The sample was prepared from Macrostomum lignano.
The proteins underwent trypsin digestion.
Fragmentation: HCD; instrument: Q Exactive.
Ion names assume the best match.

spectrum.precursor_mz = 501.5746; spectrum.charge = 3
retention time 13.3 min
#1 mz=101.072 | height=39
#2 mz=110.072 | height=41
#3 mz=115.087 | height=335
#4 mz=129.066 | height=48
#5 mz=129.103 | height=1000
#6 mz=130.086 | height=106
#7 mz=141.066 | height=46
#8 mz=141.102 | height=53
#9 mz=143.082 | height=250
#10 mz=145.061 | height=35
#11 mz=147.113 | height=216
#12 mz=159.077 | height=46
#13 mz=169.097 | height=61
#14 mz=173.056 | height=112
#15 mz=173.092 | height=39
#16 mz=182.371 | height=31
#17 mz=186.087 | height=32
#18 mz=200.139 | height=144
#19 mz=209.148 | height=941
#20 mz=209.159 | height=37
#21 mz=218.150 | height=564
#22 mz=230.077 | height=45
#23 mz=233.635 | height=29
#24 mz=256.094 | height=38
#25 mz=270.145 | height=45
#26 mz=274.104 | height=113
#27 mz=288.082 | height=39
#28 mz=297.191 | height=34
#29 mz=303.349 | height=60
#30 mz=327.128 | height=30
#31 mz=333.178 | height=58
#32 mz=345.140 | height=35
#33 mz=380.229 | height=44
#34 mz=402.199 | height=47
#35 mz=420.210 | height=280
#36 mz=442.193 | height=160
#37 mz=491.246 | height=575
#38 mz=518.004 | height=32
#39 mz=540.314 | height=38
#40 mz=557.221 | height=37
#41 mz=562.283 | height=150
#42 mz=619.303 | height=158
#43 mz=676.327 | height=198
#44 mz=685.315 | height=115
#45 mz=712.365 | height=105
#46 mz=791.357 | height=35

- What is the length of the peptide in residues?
  17 residues in total.

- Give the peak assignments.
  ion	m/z
y1 +K	147.11
y2 +A	218.15
y3 +D	333.18
y4 +S	420.21
y5 +A	491.25
y6 +A	562.28
y7 +G	619.30
y8 +G	676.33
y9 +D	791.36
b2 +AA	143.08
b6	540.31
b8 +GD	712.37
y1-H2O	129.10
y1-NH3	130.09
y2-H2O	200.14
y4-H2O	402.20
a2	115.09
internal GA-CO	101.07
internal GA	129.07
internal TG-H2O	141.07
internal PA-CO	141.10
internal GD-CO	145.06
internal TG	159.08
internal PA	169.10
internal GD	173.06
internal AT	173.09
internal GGA	186.09
internal DGG	230.08
internal TGD-H2O	256.09
internal PAT	270.15
internal TGD	274.10
internal GDD	288.08
internal AKP	297.19
internal ATGD	345.14
internal PATGD	442.19
internal PATGDD	557.22

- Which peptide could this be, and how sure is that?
  AAKPATGDDGGAASDAK
Confidence in the match: near certain

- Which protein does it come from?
  cystathionine gamma-lyase (A0A1I8HKR2), residues 399 to 415 (not unique: other genes encoding it, 2).

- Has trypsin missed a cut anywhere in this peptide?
  Missed cleavages: none.

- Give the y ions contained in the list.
  y1, y2, y3, y4, y5, y6, y7, y8 and y9.